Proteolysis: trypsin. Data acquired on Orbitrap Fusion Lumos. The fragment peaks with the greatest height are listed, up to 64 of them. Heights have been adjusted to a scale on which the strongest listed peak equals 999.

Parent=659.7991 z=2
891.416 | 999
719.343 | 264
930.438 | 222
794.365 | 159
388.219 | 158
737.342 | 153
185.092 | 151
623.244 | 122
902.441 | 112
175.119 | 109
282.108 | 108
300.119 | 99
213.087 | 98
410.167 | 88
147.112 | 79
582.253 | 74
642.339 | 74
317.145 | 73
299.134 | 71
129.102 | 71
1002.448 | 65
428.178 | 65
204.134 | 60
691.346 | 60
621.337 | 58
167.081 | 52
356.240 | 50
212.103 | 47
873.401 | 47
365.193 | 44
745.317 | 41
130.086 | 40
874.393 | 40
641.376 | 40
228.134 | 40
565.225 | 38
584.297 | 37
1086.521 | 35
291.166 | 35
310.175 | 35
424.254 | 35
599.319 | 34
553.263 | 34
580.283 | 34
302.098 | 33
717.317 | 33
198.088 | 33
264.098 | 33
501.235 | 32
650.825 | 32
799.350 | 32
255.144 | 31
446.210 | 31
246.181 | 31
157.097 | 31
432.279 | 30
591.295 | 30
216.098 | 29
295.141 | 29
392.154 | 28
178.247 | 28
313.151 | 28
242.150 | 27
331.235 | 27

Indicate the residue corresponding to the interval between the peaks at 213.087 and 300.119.
Gap of 87.032 observed, consistent with residue mass 87.032 for serine (S).

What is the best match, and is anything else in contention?
DPSQPGPSNEYK - 99%

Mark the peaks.
- y1-H2O, 129.102
- y1-NH3, 130.086
- y1, 147.112
- a2, 185.092
- int. SQ-H2O, 198.088
- b2, 213.087
- int. SQ, 216.098
- b3-H2O, 282.108
- int. PSQ-H2O, 295.141
- int. PSN, 299.134
- b3, 300.119
- y2, 310.175
- int. PSQ, 313.151
- b4-H2O, 410.167
- b4, 428.178
- y8++, 446.210
- y9-H2O++, 501.235
- y4, 553.263
- b6-NH3, 565.225
- b6, 582.253
- y6-H2O, 719.343
- y6, 737.342
- y7, 794.365
- y8-H2O, 873.401
- y8-NH3, 874.393
- y8, 891.416
- y9-NH3, 1002.448

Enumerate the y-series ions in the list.
y1, y2, y4, y6, y7 and y8.

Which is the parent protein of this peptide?
Alpha-carbonic anhydrase domain-containing protein (g.42335, A0A1B6GWV9, Cuerna arida), residues 44 to 55.

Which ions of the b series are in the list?
b2, b3, b4 and b6.

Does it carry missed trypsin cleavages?
Missed cleavages: none.